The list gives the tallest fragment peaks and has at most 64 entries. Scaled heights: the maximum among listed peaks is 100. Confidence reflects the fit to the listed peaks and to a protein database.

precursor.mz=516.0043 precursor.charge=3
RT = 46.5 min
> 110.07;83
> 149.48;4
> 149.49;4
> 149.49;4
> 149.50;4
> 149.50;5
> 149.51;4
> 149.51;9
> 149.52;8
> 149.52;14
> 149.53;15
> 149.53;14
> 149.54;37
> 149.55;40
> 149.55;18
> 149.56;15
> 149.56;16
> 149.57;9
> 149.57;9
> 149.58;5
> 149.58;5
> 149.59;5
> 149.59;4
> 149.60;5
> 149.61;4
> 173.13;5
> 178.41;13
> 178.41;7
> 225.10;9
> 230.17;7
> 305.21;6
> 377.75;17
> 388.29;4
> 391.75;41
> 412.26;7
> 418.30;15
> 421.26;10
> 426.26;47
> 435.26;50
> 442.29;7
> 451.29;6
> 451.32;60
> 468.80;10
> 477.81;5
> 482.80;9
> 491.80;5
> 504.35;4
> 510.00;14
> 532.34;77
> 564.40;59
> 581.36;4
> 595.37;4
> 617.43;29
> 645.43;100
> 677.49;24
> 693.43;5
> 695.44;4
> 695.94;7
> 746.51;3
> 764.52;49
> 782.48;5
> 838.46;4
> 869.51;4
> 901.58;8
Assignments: 451.32 y1 +K(+304.21); 564.40 y2 +I; 677.49 y3 +I; 764.52 y4 +S; 901.58 y5 +H; 451.29 y5(2+); 418.30 b1 +(+304.21)-L; 532.34 b2 +N; 645.43 b3 +I; 782.48 b4 +H; 391.75 b4(2+); 869.51 b5 +S; 435.26 b5(2+); 491.80 b6(2+) +I; 746.51 y4-H2O; 442.29 y5-H2O(2+); 426.26 b5-H2O(2+); 482.80 b6-H2O(2+); 504.35 a2; 617.43 a3; 510.00 precursor-H2O(3+); 225.10 int(HS); 110.07 Imm-H; 305.21 tag ion
Top candidate: (+304.21)-LNIHSIIK(+304.21)
Confidence: confident, 99%
Modified residues: a TMTpro tag on the N-terminus and a TMTpro tag on K8
Chemical formula: C59[13C]14H126N14[15N]4O17
Theoretical neutral mass: 1544.9899 Da
Backbone bonds with an ion: 7 of 7
Precursor neutral mass: 1544.991 Da
Residues whose order the peaks leave open: none

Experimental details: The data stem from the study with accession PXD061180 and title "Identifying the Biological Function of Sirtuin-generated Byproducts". Organism of origin: Homo sapiens. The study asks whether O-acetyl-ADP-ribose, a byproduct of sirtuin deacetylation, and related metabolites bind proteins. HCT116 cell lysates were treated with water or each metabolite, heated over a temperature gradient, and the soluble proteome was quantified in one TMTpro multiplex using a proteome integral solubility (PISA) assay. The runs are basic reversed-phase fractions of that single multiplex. Conditions of this sample: strain: HCT116; material: cell lysate; extract: soluble fraction after 48-58 °C heat gradient; multiplexed treatments: water control, O-acetyl-ADP-ribose, ADP-ribose, nicotinamide, NAD, AMP (1 mM each). The protease here was trypsin. MS instrument: Orbitrap Fusion Lumos | fragmentation: HCD.